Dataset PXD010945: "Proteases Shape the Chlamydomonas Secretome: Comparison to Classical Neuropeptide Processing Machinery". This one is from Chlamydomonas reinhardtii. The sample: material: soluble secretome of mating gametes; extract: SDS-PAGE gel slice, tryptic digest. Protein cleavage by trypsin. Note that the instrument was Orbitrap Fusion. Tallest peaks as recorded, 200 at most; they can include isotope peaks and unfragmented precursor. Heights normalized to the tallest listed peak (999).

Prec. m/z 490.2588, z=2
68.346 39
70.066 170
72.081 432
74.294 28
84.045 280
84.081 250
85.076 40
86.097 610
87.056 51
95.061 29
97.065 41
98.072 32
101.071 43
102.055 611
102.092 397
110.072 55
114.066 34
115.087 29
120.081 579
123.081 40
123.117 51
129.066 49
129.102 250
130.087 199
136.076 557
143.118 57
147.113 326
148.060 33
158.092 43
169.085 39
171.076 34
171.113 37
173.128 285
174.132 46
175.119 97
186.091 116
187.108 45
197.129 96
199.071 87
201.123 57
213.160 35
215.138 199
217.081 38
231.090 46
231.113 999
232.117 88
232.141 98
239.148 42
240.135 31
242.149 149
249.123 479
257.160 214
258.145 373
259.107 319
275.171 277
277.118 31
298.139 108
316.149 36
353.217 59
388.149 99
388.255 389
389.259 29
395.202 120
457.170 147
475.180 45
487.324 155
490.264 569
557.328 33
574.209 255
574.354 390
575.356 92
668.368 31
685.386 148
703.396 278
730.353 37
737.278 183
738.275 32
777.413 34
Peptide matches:
- EFESVIQK: 99%
PTMs: none
Calculated monoisotopic mass: 978.5022 Da
Intensity explained: 57%
Backbone bonds with an ion: 6 of 7
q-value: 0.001
Protein match: Phosphoserine aminotransferase (CHLRE_07g331550v5, A8IH03)
Protein's organism: Chlamydomonas reinhardtii
Residues whose order the peaks leave open: E1-F2
Peaks accounted for: 147.113 is y1; 275.171 is y2; 388.255 is y3; 487.324 is y4; 574.354 is y5; 703.396 is y6; 277.118 is b2; 129.102 is y1-H2O; 130.087 is y1-NH3; 257.160 is y2-H2O; 258.145 is y2-NH3; 557.328 is y5-NH3; 685.386 is y6-H2O; 259.107 is b2-H2O; 388.149 is b3-H2O; 475.180 is b4-H2O; 102.055 is a1; 249.123 is a2; 187.108 is int. SV; 199.071 is int. ES-H2O; 213.160 is int. VI; 217.081 is int. ES; 242.149 is int. IQ; 298.139 is int. ESV-H2O; 316.149 is int. ESV; 72.081 is immonium V; 84.045 is immonium E-H2O; 84.081 is immonium K-NH3; 86.097 is immonium L/I; 101.071 is immonium Q; 120.081 is immonium F; 389.259 is y3 isotope; 575.356 is y5 isotope